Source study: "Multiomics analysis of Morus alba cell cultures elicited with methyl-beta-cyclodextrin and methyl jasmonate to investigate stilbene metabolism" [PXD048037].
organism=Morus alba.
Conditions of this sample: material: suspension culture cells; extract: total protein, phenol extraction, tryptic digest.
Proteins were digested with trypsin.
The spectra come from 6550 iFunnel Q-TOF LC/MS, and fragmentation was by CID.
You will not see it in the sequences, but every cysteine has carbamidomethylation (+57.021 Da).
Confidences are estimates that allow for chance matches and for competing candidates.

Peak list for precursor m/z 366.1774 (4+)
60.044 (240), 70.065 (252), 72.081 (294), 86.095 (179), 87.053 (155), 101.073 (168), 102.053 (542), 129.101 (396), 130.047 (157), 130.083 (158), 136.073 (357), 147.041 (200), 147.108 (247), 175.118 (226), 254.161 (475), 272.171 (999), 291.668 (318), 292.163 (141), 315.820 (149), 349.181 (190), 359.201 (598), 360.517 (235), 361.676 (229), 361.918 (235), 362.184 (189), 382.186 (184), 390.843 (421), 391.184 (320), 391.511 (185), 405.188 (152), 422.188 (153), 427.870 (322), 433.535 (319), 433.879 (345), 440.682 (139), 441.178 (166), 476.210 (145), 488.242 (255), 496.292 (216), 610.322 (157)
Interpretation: YKPESCDVQAHK (confidence 90%)
Modified residues: only the fixed ones
Chemical formula: C62H96N18O21S
Monoisotopic mass: 1460.6718 Da
Precursor mass error: +5.9 ppm
Share of listed intensity explained: 39%
Bond coverage: 4 of 11
Source protein: peptidylprolyl isomerase (L484_015820, W9RP68)
Residues: 38-49
Observed mass: 1460.680 Da
Residues the ladder does not order: P3-C6, V8-K12
Annotation: immonium S = 60.044, immonium P = 70.065, immonium V = 72.081, immonium E = 102.053, y1-H2O = 129.101, y1-NH3 = 130.083, immonium Y = 136.073, y5^2 = 291.668, b2 = 292.163, y6^2 = 349.181, parent-H2O^4 = 361.676, parent-NH3^4 = 361.918, y10^3 = 390.843, y11^3 = 433.535, b7^2 = 440.682